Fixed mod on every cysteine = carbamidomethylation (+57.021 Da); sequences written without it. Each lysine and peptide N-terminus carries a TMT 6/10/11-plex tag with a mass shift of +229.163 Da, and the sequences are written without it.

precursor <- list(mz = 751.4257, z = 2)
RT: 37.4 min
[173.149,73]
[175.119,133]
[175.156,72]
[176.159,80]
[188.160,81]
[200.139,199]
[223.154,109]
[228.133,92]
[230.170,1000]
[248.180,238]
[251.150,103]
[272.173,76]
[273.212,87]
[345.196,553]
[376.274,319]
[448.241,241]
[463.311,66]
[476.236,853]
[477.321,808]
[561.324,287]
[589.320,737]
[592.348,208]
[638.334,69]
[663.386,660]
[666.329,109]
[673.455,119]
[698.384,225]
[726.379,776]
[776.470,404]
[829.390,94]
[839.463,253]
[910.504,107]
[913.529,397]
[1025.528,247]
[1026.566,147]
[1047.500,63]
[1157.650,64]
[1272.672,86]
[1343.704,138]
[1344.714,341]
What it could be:
1. DMIHIADTK 99%
Modifications: only the fixed ones
Chemical formula: C60[13C]8H114N14[15N]2O19S
Calculated mass: 1500.8376 Da
Bonds covered: 8 of 8
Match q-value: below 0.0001
Protein match: Eukaryotic translation initiation factor 3 subunit L (EIF3L, Q9Y262)
Taxon: Homo sapiens
Precursor neutral mass: 1500.837 Da
Stretches of unproven order: none
Assigned peaks:
223.154	internal IH-CO
230.170	tag ion
251.150	internal IH
345.196	b1
376.274	y1
448.241	a2
476.236	b2
477.321	y2
561.324	a3
589.320	b3
592.348	y3
663.386	y4
698.384	a4
726.379	b4
776.470	y5
839.463	b5
910.504	b6
913.529	y6
1025.528	b7
1157.650	y8

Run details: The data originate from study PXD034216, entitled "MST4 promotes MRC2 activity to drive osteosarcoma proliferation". The sample originates from Homo sapiens. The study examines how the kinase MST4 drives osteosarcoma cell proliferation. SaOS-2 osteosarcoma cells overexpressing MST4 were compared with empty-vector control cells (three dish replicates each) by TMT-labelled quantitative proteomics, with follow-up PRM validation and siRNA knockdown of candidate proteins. Experimental condition: strain: SaOS-2; material: osteosarcoma cells; tmt mix: MST4 overexpression and empty vector control, three replicates each. Peptides were generated by digestion with trypsin. Mass spectrometer Orbitrap Fusion, fragmentation HCD.